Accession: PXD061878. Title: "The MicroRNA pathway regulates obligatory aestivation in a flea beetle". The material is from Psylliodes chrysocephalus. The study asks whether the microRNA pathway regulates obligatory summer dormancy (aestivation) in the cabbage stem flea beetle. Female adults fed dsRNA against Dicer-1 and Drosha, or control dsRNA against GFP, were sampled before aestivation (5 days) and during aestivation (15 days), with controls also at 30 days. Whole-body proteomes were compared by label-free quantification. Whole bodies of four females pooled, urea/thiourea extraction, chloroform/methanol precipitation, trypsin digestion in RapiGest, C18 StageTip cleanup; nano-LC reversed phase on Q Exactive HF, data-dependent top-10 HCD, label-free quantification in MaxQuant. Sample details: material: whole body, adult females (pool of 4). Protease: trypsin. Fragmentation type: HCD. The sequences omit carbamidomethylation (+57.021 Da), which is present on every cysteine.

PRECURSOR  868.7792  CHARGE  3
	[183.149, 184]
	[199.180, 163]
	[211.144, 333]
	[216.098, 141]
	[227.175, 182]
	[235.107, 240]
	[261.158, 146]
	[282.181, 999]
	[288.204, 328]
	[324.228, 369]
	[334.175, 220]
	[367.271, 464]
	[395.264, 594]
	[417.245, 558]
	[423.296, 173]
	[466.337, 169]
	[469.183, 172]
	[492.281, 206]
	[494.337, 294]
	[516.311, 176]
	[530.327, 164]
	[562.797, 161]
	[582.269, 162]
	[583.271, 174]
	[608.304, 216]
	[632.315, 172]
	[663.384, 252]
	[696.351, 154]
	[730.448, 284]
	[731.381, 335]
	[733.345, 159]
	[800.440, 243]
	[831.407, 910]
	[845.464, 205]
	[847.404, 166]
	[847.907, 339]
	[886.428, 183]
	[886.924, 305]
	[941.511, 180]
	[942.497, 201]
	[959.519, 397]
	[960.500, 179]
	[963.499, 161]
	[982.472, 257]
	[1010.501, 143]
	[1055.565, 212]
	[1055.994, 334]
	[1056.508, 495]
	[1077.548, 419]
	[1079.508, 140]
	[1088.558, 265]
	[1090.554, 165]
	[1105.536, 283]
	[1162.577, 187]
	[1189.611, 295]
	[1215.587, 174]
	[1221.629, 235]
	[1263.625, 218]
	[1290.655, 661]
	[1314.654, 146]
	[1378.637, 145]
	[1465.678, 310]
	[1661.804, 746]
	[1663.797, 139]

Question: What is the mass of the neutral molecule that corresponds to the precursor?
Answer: Take the m/z, subtract 1.00728, multiply what remains by 3, and you get 2603.316 Da.

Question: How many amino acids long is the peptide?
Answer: It has 23 residues.

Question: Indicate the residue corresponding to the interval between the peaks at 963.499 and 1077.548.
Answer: Delta = 114.049; match: asparagine (N) (residue mass 114.043).

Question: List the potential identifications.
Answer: APLIVFSSQPVSDWNYHFVGNVK
Match confidence: 99%

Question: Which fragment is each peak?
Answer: 417.25 (y4+), 516.31 (y5+ +V), 663.38 (y6+ +F), 800.44 (y7+ +H), 963.50 (y8+ +Y), 1077.55 (y9+ +N), 1263.63 (y10+ +W), 632.32 (y10++), 1465.68 (y12+ +SD), 733.35 (y12++), 1661.80 (y14+ +PV), 831.41 (y14++), 982.47 (y17++ +SSQ), 1055.99 (y18++ +F), 1105.54 (y19++ +V), 282.18 (b3+ +APL), 395.26 (b4+ +I), 494.34 (b5+ +V), 886.43 (y15-H2O++), 886.92 (y15-NH3++), 367.27 (a4+), 466.34 (a5+), 183.15 (internal PL-CO), 199.18 (internal LI-CO), 211.14 (internal PL), 216.10 (internal SQ), 227.18 (internal LI), 235.11 (internal FS), 324.23 (internal PLI), 334.18 (internal VFS), 423.30 (internal PLIV)

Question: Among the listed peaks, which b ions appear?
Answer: b3, b4 and b5.